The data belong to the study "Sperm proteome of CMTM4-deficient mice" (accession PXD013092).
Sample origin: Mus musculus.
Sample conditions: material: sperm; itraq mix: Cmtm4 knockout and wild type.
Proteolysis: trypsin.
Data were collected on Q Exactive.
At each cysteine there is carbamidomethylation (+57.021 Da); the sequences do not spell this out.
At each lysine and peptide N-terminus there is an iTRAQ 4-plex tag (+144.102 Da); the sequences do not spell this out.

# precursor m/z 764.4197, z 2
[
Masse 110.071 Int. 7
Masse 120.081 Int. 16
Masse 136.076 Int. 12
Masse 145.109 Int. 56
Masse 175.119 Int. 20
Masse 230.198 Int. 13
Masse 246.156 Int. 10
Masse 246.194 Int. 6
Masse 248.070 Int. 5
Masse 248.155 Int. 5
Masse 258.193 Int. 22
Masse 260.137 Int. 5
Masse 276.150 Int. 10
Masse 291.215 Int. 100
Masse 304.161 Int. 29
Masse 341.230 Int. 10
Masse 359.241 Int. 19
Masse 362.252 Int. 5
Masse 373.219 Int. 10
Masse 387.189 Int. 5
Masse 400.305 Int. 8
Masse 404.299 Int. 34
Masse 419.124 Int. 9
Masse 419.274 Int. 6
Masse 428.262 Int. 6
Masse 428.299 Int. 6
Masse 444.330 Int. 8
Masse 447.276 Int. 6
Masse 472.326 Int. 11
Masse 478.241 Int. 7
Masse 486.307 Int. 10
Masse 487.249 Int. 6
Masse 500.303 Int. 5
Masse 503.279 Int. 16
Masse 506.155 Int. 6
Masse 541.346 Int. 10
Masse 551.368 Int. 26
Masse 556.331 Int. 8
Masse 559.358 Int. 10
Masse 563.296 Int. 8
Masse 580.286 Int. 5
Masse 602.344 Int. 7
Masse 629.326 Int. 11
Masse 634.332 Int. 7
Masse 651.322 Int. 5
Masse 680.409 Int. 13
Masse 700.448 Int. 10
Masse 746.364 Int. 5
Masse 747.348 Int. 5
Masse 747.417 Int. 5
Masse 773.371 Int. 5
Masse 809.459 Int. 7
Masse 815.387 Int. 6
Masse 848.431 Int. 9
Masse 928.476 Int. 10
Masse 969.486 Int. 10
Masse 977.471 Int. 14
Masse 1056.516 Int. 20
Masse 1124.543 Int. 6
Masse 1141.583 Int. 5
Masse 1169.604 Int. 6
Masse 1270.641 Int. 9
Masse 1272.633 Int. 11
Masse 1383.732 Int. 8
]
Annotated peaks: 291.215 [y_1 +K], 404.299 [y_2 +I], 551.368 [y_3 +F], 680.409 [y_4 +E], 809.459 [y_5 +E], 969.486 [y_6 +C], 1056.516 [y_7 +S], 1169.604 [y_8 +L], 1270.641 [y_9 +T], 258.193 [b_1 +L], 359.241 [b_2 +T], 472.326 [b_3 +L], 559.358 [b_4 +S], 848.431 [b_6 +CE], 977.471 [b_7 +E], 1124.543 [b_8 +F], 341.230 [b_2-H2O], 541.346 [b_4-H2O], 230.198 [a_1], 444.330 [a_3], 248.070 [int SC], 419.124 [int CEE], 506.155 [int SCEE], 120.081 [immonium F], 145.109 [tag ion]
First choice: LTLSCEEFIK
Match confidence: 99%
Modified residues: only the fixed ones
Molecular formula: C63[13C]6H114N14[15N]2O20S
Calculated mass: 1526.8258 Da
Precursor error: -0.6 ppm
Intensity explained: 58%
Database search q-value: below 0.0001
Species: Mus musculus
Order taken from the database: none